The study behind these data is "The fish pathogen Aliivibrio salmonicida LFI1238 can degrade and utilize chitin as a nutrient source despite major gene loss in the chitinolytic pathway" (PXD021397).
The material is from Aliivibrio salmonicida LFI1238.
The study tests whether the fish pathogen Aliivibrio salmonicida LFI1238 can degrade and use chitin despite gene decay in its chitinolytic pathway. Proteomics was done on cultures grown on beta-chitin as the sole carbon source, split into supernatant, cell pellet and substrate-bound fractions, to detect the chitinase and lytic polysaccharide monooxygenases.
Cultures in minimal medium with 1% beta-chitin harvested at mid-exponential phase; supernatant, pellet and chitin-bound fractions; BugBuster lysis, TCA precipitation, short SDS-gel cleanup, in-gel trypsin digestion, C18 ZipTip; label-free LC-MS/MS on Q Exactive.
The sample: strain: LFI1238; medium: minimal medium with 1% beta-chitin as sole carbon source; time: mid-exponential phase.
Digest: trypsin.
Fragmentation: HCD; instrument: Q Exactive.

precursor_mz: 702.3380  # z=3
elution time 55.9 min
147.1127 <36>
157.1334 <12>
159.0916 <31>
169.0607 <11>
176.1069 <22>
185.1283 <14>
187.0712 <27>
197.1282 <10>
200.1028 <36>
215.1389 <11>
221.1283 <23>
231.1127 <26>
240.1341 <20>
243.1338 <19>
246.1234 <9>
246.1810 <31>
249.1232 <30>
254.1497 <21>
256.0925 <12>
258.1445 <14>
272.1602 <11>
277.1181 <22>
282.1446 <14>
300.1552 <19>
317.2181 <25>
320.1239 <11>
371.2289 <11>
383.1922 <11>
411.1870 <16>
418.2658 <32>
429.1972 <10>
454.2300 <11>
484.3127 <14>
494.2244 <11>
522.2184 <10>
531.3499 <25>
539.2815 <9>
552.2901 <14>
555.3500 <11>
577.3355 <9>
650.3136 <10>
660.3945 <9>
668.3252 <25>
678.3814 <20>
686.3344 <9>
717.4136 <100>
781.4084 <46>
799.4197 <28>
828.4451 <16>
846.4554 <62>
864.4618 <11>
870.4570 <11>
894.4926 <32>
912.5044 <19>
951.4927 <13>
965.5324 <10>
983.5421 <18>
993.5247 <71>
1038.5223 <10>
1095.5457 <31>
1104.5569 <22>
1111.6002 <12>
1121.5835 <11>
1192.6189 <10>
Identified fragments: y1+ 147.1127, immonium W 159.0916, a2+ 221.1283, b2-H2O+ 231.1127, y2+ 246.1810, b2+ 249.1232, internal-SAI-H2O 254.1497, internal-SAI 272.1602, a5+ 494.2244, b5+ 522.2184, y4+ 577.3355, y5+ 678.3814, y6-H2O+ 846.4554, y6+ 864.4618, y7+ 951.4927, y8+ 1038.5223, y9+ 1095.5457
Interpretation: FTDSAINNFGSSWTW[+31.9898]LVK
Confidence: 85%
Lower-ranked matches: none
Monoisotopic mass: 2103.9902 Da
Matched intensity: 29%
Observed mass: 2103.992 Da